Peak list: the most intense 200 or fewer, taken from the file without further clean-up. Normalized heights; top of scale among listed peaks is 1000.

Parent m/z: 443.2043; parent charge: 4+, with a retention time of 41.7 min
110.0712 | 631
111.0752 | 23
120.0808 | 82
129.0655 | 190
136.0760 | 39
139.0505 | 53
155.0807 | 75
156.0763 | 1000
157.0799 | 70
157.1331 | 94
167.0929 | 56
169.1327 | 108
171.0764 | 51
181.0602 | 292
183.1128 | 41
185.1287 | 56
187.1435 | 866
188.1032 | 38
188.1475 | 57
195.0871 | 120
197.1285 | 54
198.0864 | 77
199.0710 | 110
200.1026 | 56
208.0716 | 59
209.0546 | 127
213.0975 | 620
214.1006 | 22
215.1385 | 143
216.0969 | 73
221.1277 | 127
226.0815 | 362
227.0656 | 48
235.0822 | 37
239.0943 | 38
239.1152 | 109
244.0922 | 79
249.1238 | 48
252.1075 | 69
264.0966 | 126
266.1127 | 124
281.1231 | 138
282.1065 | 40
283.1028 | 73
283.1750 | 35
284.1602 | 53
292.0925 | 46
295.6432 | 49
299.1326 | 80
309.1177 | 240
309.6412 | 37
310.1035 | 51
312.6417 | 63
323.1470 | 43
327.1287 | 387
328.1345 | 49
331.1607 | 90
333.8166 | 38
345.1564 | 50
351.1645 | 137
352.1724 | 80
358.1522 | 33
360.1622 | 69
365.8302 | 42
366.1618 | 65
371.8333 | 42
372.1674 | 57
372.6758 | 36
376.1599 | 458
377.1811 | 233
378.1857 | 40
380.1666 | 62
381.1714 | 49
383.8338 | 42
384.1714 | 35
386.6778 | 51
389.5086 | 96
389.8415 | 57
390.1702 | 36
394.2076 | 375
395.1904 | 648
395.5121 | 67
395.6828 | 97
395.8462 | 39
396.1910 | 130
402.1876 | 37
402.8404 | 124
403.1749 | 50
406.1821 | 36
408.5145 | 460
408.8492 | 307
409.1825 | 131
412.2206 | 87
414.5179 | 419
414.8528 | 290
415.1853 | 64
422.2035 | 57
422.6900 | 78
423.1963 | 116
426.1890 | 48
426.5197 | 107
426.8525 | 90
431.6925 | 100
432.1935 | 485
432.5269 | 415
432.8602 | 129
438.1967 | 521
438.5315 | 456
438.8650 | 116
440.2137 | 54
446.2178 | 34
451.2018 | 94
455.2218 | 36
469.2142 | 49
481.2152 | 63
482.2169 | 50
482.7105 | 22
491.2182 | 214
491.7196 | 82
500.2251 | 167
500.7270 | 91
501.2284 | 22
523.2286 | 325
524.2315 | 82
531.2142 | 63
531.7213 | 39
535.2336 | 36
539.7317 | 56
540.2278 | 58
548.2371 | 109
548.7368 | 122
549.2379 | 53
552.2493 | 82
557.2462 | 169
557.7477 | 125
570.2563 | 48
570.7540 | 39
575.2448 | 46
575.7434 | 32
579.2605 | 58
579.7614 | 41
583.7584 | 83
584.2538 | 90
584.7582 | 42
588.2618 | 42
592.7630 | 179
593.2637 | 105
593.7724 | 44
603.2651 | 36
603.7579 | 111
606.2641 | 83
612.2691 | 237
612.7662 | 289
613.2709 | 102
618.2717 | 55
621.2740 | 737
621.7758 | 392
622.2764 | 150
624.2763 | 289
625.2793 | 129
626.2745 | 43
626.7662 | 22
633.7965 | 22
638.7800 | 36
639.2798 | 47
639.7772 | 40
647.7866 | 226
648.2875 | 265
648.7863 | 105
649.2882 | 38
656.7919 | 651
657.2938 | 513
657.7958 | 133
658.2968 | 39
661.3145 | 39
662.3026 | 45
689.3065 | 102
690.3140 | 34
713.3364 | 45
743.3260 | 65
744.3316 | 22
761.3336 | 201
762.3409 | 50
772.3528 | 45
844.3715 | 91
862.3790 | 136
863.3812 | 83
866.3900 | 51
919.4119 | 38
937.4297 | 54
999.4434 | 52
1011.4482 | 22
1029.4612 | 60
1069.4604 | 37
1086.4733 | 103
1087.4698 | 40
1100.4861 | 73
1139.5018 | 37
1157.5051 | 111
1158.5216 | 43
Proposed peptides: {"ENTIAGANHTHTFYGH": 0.99}
Molecular formula: C77H108N24O25
Error: -2.1 ppm
Share of listed intensity explained: 62%
Taxon: Homo sapiens
Assigned peaks: 156.0763 y1, 213.0975 y2, 376.1599 y3, 523.2286 y4, 624.2763 y5, 312.6417 y5++, 761.3336 y6, 862.3790 y7, 431.6925 y7++, 999.4434 y8, 500.2251 y8++, 333.8166 y8+++, 557.2462 y9++, 371.8333 y9+++, 592.7630 y10++, 395.5121 y10+++, 621.2740 y11++, 414.5179 y11+++, 656.7919 y12++, 438.1967 y12+++, 713.3364 y13++, 244.0922 b2, 195.0871 y2-H2O, 358.1522 y3-H2O, 606.2641 y5-H2O, 743.3260 y6-H2O, 372.1674 y6-H2O++, 844.3715 y7-H2O, 422.6900 y7-H2O++, 491.2182 y8-H2O++, 548.2371 y9-H2O++, 548.7368 y9-NH3++, 583.7584 y10-H2O++, 584.2538 y10-NH3++, 612.2691 y11-H2O++, 612.7662 y11-NH3++, 647.7866 y12-H2O++, 226.0815 b2-H2O, 227.0656 b2-NH3, 327.1287 b3-H2O, 440.2137 b4-H2O, 689.3065 b13-NH3++, 216.0969 a2, 129.0655 AG internal, 157.1331 IA-CO internal, 185.1287 IA internal, 187.1435 TI-CO internal, 197.1285 TI-H2O internal, 200.1026 AGA internal, 215.1385 TI internal, 221.1277 TF-CO internal, 239.1152 HT internal, 249.1238 TF internal, 252.1075 NH internal, 323.1470 ANH internal, 380.1666 GANH internal, 110.0712 imm H, 120.0808 imm F, 136.0760 imm Y, 111.0752 imm H isotope, 157.0799 y1 isotope, 188.1475 TI-CO internal isotope, 214.1006 y2 isotope, 328.1345 b3-H2O isotope, 395.8462 y10+++ isotope, 414.8528 y11+++ isotope, 415.1853 y11+++ 2nd isotope, 438.5315 y12+++ isotope, 438.8650 y12+++ 2nd isotope, 491.7196 y8-H2O++ isotope, 500.7270 y8++ isotope, 501.2284 y8++ 2nd isotope, 524.2315 y4 isotope, 549.2379 y9-NH3++ isotope, 557.7477 y9++ isotope, 584.7582 y10-NH3++ isotope, 593.2637 y10++ isotope, 613.2709 y11-NH3++ isotope, 621.7758 y11++ isotope, 622.2764 y11++ 2nd isotope, 625.2793 y5 isotope, 648.2875 y12-H2O++ isotope, 648.7863 y12-H2O++ 2nd isotope, 649.2882 y12-H2O++ 3rd isotope, 657.2938 y12++ isotope, 657.7958 y12++ 2nd isotope, 658.2968 y12++ 3rd isotope, 744.3316 y6-H2O isotope, 762.3409 y6 isotope, 863.3812 y7 isotope

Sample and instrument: Taxon: Homo sapiens. The data were collected using HCD fragmentation.